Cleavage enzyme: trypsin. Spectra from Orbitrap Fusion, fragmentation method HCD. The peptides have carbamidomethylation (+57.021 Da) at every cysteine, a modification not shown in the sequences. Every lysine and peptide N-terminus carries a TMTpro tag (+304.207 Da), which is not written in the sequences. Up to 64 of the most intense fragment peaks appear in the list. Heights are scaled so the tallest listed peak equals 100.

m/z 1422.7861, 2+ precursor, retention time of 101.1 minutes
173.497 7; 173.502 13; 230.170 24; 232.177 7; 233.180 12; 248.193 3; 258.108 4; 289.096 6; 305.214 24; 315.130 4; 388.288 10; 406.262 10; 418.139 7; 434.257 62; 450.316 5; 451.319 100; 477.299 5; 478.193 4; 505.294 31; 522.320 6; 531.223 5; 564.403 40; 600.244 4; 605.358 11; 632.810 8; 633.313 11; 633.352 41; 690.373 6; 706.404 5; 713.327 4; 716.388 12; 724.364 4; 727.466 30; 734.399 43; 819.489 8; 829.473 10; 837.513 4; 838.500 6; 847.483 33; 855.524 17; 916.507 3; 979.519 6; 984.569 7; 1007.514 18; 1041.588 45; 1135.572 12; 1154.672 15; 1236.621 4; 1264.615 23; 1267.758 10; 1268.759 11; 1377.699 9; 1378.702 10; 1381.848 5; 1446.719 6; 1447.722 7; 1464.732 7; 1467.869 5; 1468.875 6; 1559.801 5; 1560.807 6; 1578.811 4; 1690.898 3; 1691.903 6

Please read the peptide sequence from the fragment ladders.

From precursor m/z 1422.7861 and charge 2+, the neutral mass comes to 2843.558 Da.

With water plus a proton (19.018) as the starting point, the y ladder from the C-terminus reads:
y1 451.319: +432.301 = K(+304.21)
y2 564.403: +113.084 = L/I
y3 727.466: +163.063 = Y
y4 855.524: +128.058 = Q
y5 984.569: +129.045 = E
y6 1041.588: +57.019 = G
y7 1154.672: +113.084 = L/I
y8 1267.758: +113.086 = L/I
y10 1467.869: +200.111 = tentatively L/I + S, or T + V, order unknown
The whole peptide (MH+) lies 1376.70 above the last y ion, matching an open gap

From the N-terminus, the b series, with one proton (1.007) as its origin:
b1 434.257: +433.250 = E with the terminal +304.21
b2 505.294: +71.037 = A
b3 633.352: +128.058 = Q
b4 734.399: +101.047 = T
b5 847.483: +113.084 = L/I
b6 1007.514: +160.031 = C(+57.02)
b7 1135.572: +128.058 = Q
b8 1264.615: +129.043 = E
b9 1377.699: +113.084 = L/I
b10 1464.732: +87.033 = S
b12 1690.898: +226.166 = possibly L/I + L/I

Between the cleavages of b 1464.732 and y 1267.758, by the precursor mass: 113.08 = L/I

This spectrum was matched to EAQTLCQELSLLIGEQYLK, which has a computed mass of 2843.560 Da. The mass differences alone cannot distinguish L from I.

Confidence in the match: 99%
Annotated peaks: {"internal QE": 258.108, "internal CQ": 289.096, "whole tag": 305.214, "internal GEQ": 315.130, "a1": 406.262, "internal CQE": 418.139, "b1": 434.257, "y1": 451.319, "a2": 477.299, "internal GEQY": 478.193, "b2": 505.294, "internal LCQE": 531.223, "y2": 564.403, "a3": 605.358, "b3": 633.352, "a4": 706.404, "b4-H2O": 716.388, "y3": 727.466, "b4": 734.399, "a5": 819.489, "b5-H2O": 829.473, "y4-H2O": 837.513, "y4-NH3": 838.500, "b5": 847.483, "y4": 855.524, "a6": 979.519, "y5": 984.569, "b6": 1007.514, "y6": 1041.588, "b7": 1135.572, "y7": 1154.672, "a8": 1236.621, "b8": 1264.615, "y8": 1267.758, "y8 iso1": 1268.759, "b9": 1377.699, "b9 iso1": 1378.702, "b10-H2O": 1446.719, "b10-H2O iso1": 1447.722, "b10": 1464.732, "y10": 1467.869, "y10 iso1": 1468.875, "b11-H2O": 1559.801, "b11-H2O iso1": 1560.807, "b12": 1690.898, "b12 iso1": 1691.903}